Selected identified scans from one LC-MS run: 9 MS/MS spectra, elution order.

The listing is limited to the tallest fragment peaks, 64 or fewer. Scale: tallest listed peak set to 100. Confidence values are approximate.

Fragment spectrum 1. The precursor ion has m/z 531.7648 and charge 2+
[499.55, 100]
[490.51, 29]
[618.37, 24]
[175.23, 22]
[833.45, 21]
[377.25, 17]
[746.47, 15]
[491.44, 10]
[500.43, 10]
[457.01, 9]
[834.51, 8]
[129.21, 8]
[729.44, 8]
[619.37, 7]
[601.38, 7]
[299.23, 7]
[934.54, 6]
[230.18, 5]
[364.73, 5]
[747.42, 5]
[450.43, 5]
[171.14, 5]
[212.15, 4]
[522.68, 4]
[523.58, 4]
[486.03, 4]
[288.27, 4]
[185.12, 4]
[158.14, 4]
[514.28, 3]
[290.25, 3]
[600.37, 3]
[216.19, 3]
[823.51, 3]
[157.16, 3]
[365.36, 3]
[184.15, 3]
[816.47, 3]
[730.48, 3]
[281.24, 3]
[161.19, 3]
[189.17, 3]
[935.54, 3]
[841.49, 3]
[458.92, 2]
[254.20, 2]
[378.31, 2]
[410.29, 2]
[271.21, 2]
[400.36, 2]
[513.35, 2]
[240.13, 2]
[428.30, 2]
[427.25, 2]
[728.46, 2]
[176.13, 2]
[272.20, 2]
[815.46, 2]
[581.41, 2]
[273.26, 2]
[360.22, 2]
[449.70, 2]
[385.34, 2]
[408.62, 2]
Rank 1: GATSQQLSDR
Assignment confidence: very high
Precursor error: +4.6 ppm | Backbone bonds with an ion: 8 of 9 | Organism: Trypanosoma brucei | Precursor neutral mass: 1061.515 Da
Fragment annotation: 129.21 = b2; 157.16 = y1-H2O; 158.14 = y1-NH3; 175.23 = y1; 212.15 = b3-H2O; 230.18 = b3; 290.25 = y2; 299.23 = b4-H2O; 360.22 = y3-NH3; 377.25 = y3; 378.31 = y3 M+1; 427.25 = b5-H2O; 428.30 = b5-NH3; 490.51 = y4; 491.44 = y4 M+1; 600.37 = y5-H2O; 601.38 = y5-NH3; 618.37 = y5; 619.37 = y5 M+1; 728.46 = y6-H2O; 729.44 = y6-NH3; 730.48 = y6-NH3 M+1; 746.47 = y6; 747.42 = y6 M+1; 815.46 = y7-H2O; 816.47 = y7-NH3; 833.45 = y7; 834.51 = y7 M+1; 934.54 = y8; 935.54 = y8 M+1

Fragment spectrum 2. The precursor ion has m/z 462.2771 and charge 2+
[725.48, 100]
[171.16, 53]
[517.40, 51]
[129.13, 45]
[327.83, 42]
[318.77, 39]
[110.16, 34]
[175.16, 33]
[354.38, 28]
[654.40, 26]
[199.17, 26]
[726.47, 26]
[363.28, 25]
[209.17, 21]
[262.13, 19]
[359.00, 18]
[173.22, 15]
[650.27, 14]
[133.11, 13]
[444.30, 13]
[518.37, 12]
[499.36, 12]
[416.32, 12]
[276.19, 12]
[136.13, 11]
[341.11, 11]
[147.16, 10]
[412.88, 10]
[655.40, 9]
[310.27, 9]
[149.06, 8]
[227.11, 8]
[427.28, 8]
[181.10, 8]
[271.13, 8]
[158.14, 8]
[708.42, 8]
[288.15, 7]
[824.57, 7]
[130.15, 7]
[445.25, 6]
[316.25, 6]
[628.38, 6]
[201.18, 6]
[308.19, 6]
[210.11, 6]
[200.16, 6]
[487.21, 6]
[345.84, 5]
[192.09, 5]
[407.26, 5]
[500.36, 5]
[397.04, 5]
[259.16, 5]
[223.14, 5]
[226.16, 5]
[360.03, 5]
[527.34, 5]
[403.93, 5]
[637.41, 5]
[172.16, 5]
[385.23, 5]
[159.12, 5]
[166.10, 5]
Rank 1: VVAHTQLR
Assignment confidence: very high
Precursor error: +5.2 ppm | Backbone bonds with an ion: 7 of 7 | Precursor neutral mass: 922.540 Da
Fragment annotation: 110.16 = Imm-H; 158.14 = y1-NH3; 171.16 = a2; 175.16 = y1; 181.10 = b2-H2O; 199.17 = b2; 259.16 = y4²⁺; 271.13 = y2-NH3; 288.15 = y2; 318.77 = b6²⁺ or y5-H2O²⁺; 327.83 = y5²⁺; 354.38 = y6-H2O²⁺; 363.28 = y6²⁺; 407.26 = b4; 412.88 = y7²⁺; 416.32 = y3; 499.36 = y4-H2O; 517.40 = y4; 518.37 = y4 M+1; 637.41 = y5-NH3; 654.40 = y5; 655.40 = y5 M+1; 708.42 = y6-NH3; 725.48 = y6; 726.47 = y6 M+1; 824.57 = y7

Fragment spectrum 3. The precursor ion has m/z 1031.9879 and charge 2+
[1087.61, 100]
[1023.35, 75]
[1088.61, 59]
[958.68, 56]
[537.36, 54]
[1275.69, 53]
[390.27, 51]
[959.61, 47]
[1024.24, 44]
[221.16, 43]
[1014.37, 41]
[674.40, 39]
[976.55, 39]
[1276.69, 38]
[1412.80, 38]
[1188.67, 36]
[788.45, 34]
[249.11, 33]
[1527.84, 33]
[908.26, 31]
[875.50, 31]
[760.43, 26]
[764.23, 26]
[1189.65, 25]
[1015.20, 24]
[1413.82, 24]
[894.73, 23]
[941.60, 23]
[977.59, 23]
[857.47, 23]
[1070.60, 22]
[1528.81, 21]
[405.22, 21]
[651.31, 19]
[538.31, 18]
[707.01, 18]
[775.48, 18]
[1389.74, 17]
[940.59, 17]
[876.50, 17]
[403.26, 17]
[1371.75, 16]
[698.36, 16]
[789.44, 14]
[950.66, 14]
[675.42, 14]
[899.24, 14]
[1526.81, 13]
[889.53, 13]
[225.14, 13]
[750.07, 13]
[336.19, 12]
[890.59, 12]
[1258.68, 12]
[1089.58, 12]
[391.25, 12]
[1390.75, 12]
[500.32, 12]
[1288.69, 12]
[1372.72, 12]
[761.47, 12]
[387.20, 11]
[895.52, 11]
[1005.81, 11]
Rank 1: TFSSLDHSTPTNTHFNEK
Assignment confidence: very high
Precursor error: +10.7 ppm | Backbone bonds with an ion: 13 of 17 | Organism: Trypanosoma brucei | Precursor neutral mass: 2061.961 Da
Fragment annotation: 221.16 = a2; 249.11 = b2; 336.19 = b3; 390.27 = y3; 391.25 = y3 M+1; 405.22 = b4-H2O; 537.36 = y4; 538.31 = y4 M+1; 651.31 = b6; 674.40 = y5; 675.42 = y5 M+1; 707.01 = y12²⁺; 760.43 = a7; 775.48 = y6; 788.45 = b7; 789.44 = b7 M+1; 857.47 = b8-H2O; 875.50 = b8; 876.50 = b8 M+1; 889.53 = y7; 894.73 = b16²⁺; 908.26 = y16²⁺; 976.55 = b9; 977.59 = b9 M+1; 1023.35 = prec-H2O²⁺; 1070.60 = y9-NH3; 1087.61 = y9; 1088.61 = y9 M+1; 1188.67 = y10; 1189.65 = y10 M+1; 1258.68 = y11-NH3; 1275.69 = y11; 1276.69 = y11 M+1; 1288.69 = b12; 1371.75 = b13-H2O; 1389.74 = b13; 1390.75 = b13 M+1; 1412.80 = y12; 1413.82 = y12 M+1; 1526.81 = b14; 1527.84 = y13; 1528.81 = y13 M+1

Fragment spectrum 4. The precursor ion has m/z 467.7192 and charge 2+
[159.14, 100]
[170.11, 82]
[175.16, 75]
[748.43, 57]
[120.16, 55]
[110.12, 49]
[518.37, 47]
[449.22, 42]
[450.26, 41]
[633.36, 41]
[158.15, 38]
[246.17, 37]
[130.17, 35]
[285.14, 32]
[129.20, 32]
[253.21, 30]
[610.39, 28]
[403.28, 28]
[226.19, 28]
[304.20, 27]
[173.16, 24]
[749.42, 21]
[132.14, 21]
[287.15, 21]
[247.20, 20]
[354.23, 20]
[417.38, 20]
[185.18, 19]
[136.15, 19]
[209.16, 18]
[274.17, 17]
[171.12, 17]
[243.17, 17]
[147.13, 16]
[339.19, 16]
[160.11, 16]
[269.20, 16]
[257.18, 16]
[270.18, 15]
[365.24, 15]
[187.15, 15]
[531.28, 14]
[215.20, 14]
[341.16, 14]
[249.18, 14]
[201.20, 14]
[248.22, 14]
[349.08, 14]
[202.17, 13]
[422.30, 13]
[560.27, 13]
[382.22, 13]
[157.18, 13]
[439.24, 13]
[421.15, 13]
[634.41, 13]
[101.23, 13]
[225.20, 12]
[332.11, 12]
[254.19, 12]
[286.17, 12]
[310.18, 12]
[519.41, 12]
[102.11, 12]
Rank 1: WDDTIER
Assignment confidence: very high
Precursor error: +5.0 ppm | Backbone bonds with an ion: 6 of 6 | Organism: Trypanosoma brucei | Precursor neutral mass: 933.424 Da
Fragment annotation: 157.18 = y1-H2O; 158.15 = y1-NH3; 175.16 = y1; 274.17 = a2; 287.15 = y2-NH3; 304.20 = y2; 417.38 = y3; 518.37 = y4; 519.41 = y4 M+1; 633.36 = y5; 634.41 = y5 M+1; 748.43 = y6; 749.42 = y6 M+1

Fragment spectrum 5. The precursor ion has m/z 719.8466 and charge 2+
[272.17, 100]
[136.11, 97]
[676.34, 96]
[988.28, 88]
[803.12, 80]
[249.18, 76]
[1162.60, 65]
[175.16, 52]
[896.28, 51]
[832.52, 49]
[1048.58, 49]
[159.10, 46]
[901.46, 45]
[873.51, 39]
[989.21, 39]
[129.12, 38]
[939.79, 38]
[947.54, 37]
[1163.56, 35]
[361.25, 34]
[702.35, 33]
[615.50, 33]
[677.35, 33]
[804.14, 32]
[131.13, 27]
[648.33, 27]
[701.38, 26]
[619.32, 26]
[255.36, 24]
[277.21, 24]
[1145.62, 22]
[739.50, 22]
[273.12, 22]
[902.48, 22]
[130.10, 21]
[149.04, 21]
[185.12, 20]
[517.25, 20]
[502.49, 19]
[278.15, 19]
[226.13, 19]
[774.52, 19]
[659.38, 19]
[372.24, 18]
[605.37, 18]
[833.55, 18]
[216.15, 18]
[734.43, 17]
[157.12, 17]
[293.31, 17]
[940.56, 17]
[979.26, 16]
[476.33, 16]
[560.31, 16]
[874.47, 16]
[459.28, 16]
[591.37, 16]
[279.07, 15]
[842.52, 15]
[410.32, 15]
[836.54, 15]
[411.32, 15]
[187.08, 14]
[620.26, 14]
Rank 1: LYNTDLNEDSVR
Assignment confidence: very high
Precursor error: +3.5 ppm | Backbone bonds with an ion: 8 of 11 | Organism: Trypanosoma brucei | Precursor neutral mass: 1437.679 Da
Fragment annotation: 136.11 = Imm-Y; 157.12 = y1-H2O; 175.16 = y1; 249.18 = a2; 277.21 = b2; 361.25 = y3; 459.28 = y4-NH3; 476.33 = y4; 605.37 = y5; 701.38 = y6-H2O; 832.52 = y7; 833.55 = y7 M+1; 947.54 = y8; 1048.58 = y9; 1145.62 = y10-NH3; 1162.60 = y10; 1163.56 = y10 M+1

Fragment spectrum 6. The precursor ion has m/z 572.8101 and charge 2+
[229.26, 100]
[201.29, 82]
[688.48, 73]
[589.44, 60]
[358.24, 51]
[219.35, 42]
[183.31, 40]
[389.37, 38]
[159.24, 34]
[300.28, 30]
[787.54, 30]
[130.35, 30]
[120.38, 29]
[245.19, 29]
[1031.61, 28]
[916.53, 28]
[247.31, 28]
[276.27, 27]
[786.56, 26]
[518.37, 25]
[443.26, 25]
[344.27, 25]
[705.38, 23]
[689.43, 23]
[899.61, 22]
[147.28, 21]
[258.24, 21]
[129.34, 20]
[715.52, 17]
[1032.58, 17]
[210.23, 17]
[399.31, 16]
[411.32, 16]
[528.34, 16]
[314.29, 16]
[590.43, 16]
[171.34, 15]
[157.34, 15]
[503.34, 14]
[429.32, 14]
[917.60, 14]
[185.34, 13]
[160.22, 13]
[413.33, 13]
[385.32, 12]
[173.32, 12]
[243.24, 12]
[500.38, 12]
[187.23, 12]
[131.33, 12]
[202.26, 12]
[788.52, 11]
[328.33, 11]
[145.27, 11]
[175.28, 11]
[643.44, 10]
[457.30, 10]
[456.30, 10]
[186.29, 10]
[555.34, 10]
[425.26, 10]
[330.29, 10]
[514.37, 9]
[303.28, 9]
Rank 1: LDEVVAEIEK
Assignment confidence: very high
Precursor error: +2.9 ppm | Backbone bonds with an ion: 9 of 9 | Organism: Trypanosoma brucei | Precursor neutral mass: 1143.606 Da
Fragment annotation: 147.28 = y1; 201.29 = a2; 229.26 = b2; 258.24 = y2-H2O; 276.27 = y2; 330.29 = a3; 358.24 = b3; 389.37 = y3; 429.32 = a4; 457.30 = b4; 500.38 = y4-H2O; 518.37 = y4; 528.34 = a5; 589.44 = y5; 590.43 = y5 M+1; 688.48 = y6; 689.43 = y6 M+1; 787.54 = y7; 788.52 = y7 M+1; 916.53 = y8; 917.60 = y8 M+1; 1031.61 = y9; 1032.58 = y9 M+1

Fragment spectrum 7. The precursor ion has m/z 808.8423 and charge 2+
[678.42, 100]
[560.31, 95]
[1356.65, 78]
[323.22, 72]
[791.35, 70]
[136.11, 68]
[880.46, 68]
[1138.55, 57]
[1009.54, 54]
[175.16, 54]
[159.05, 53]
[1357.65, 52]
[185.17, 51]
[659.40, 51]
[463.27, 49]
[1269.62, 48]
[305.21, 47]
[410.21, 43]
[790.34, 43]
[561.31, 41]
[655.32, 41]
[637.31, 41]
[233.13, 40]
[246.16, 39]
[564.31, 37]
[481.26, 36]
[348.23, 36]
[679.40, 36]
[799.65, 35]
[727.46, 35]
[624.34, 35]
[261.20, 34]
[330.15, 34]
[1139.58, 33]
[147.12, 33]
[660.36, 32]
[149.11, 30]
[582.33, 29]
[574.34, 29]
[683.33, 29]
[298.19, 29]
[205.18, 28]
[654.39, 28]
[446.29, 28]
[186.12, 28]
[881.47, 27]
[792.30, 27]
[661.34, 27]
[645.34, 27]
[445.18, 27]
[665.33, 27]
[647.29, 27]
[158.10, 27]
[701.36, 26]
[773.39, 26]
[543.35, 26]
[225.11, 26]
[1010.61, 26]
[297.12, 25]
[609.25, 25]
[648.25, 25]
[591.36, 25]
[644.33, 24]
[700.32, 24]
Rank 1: YPSMEEAMPENYR
Assignment confidence: very high
Precursor error: +3.3 ppm | Backbone bonds with an ion: 8 of 12 | Organism: Trypanosoma brucei | Precursor neutral mass: 1615.670 Da
Fragment annotation: 158.10 = y1-NH3; 175.16 = y1; 233.13 = a2; 261.20 = b2; 330.15 = b3-H2O; 348.23 = b3; 678.42 = y5; 679.40 = y5 M+1; 727.46 = y12²⁺; 790.34 = b7-H2O; 799.65 = prec-H2O²⁺; 880.46 = y7; 881.47 = y7 M+1; 1009.54 = y8; 1010.61 = y8 M+1; 1138.55 = y9; 1139.58 = y9 M+1; 1269.62 = y10; 1356.65 = y11; 1357.65 = y11 M+1

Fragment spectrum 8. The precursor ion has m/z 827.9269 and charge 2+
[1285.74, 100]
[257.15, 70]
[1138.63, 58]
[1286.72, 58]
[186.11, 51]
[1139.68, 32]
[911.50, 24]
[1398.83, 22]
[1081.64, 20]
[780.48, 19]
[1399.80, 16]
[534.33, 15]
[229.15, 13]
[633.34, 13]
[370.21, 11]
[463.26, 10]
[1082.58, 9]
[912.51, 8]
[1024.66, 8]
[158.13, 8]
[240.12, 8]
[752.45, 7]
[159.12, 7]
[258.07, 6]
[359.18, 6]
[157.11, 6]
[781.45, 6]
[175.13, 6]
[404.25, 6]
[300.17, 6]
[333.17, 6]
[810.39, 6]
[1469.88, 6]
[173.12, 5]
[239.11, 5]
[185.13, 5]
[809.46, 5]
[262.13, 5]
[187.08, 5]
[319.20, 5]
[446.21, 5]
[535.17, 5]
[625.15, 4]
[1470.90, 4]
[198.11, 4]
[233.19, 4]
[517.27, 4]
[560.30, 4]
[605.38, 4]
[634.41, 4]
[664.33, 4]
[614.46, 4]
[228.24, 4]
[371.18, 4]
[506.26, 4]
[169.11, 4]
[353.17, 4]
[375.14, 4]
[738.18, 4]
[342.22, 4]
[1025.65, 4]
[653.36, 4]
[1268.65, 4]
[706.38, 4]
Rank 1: NAAIFGGLMFVAGSSGR
Assignment confidence: very high
Precursor error: +5.8 ppm | Backbone bonds with an ion: 13 of 16 | Organism: Trypanosoma brucei | Precursor neutral mass: 1653.839 Da
Fragment annotation: 157.11 = y1-H2O; 158.13 = a2 or y1-NH3; 169.11 = b2-NH3; 175.13 = y1; 186.11 = b2; 229.15 = a3; 239.11 = b3-H2O; 240.12 = b3-NH3; 257.15 = b3; 319.20 = y3; 342.22 = a4; 353.17 = b4-NH3; 370.21 = b4; 371.18 = b4 M+1; 446.21 = y5-NH3; 463.26 = y5; 534.33 = y6; 535.17 = y6 M+1; 614.46 = b7-NH3; 633.34 = y7; 634.41 = y7 M+1; 780.48 = y8; 781.45 = y8 M+1; 911.50 = y9; 912.51 = y9 M+1; 1024.66 = y10; 1025.65 = y10 M+1; 1081.64 = y11; 1082.58 = y11 M+1; 1138.63 = y12; 1139.68 = y12 M+1; 1268.65 = y13-NH3; 1285.74 = y13; 1286.72 = y13 M+1; 1398.83 = y14; 1399.80 = y14 M+1; 1469.88 = y15; 1470.90 = y15 M+1

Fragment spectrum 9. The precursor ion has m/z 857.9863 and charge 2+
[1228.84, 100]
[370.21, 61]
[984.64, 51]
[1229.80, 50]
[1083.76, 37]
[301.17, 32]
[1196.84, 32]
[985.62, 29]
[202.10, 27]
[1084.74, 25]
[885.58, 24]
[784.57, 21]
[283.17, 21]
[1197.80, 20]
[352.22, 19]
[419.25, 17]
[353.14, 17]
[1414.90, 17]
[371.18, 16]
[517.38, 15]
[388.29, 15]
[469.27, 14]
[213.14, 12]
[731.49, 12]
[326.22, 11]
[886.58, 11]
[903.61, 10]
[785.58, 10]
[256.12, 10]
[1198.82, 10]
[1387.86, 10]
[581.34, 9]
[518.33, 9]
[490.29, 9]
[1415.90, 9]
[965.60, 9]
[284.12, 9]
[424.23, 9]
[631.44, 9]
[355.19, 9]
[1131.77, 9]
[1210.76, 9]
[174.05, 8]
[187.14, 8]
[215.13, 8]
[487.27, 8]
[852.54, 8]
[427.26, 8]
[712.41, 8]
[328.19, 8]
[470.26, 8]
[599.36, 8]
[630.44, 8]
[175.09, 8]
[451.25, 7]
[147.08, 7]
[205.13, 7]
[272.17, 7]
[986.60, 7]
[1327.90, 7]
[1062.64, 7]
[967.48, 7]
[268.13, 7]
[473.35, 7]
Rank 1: NSVSVPDITATLGTLVK
Assignment confidence: very high
Precursor error: +4.0 ppm | Backbone bonds with an ion: 10 of 16 | Organism: Trypanosoma brucei | Precursor neutral mass: 1713.958 Da
Fragment annotation: 147.08 = y1; 174.05 = a2; 202.10 = b2; 283.17 = b3-H2O; 301.17 = b3; 370.21 = b4-H2O; 388.29 = b4; 469.27 = b5-H2O; 487.27 = b5; 517.38 = y5; 630.44 = y6; 731.49 = y7; 784.57 = y8-H2O; 885.58 = y9-H2O; 903.61 = y9; 967.48 = b10-NH3; 984.64 = b10; 985.62 = b10 M+1; 1131.77 = y11; 1210.76 = y12-H2O; 1228.84 = y12; 1229.80 = y12 M+1; 1327.90 = y13; 1414.90 = y14; 1415.90 = y14 M+1

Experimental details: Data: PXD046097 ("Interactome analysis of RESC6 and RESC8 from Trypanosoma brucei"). In terms of species, the sample is from Trypanosoma brucei. For digestion, trypsin was used. Instrument: Orbitrap Fusion Lumos (fragmentation by HCD). Expect fragment mass errors of up to 0.5 m/z.